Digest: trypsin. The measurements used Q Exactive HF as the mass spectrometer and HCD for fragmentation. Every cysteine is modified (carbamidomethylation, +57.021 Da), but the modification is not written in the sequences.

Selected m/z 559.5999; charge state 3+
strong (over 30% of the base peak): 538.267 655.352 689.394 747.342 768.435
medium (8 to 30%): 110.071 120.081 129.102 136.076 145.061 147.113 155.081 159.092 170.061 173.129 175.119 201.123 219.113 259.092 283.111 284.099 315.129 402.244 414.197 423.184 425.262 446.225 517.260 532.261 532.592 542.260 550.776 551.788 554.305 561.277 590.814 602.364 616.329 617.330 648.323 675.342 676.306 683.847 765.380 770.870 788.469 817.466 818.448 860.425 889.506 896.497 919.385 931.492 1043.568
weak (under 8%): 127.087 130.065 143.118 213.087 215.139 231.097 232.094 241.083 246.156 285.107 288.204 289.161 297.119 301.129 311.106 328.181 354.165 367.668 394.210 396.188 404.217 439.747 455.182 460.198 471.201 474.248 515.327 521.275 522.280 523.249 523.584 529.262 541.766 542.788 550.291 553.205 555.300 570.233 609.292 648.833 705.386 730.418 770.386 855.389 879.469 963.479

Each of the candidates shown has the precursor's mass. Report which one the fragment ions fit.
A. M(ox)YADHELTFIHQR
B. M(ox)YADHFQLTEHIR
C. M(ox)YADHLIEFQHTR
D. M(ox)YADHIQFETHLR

Answer: B

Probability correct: 99%
Peaks accounted for: 655.352 -> y5; 538.267 -> p-CH4SO+++; 768.435 -> y6; 120.081 -> immonium F; 683.847 -> y11++; 175.119 -> y1; 554.305 -> y4; 283.111 -> a2; 110.071 -> immonium H; 136.076 -> immonium Y; 896.497 -> y7; 425.262 -> y3; 765.380 -> y12++; 590.814 -> y9++; 648.323 -> y10++; 1043.568 -> y8; 675.342 -> y11-NH3++; 570.233 -> b5-CH4SO; 522.280 -> y8++; 288.204 -> y2; 879.469 -> y7-NH3; 311.106 -> b2; 328.181 -> y5++; 455.182 -> b7++; 439.747 -> y7-H2O++; 471.201 -> int. ADHF
Likely interfering peptide: EEIADWEAR/2 at m/z 559.76, with 246.156 -> y2; 259.092 -> b2; 561.277 -> y4; 676.306 -> y5; 747.342 -> y6; 860.425 -> y7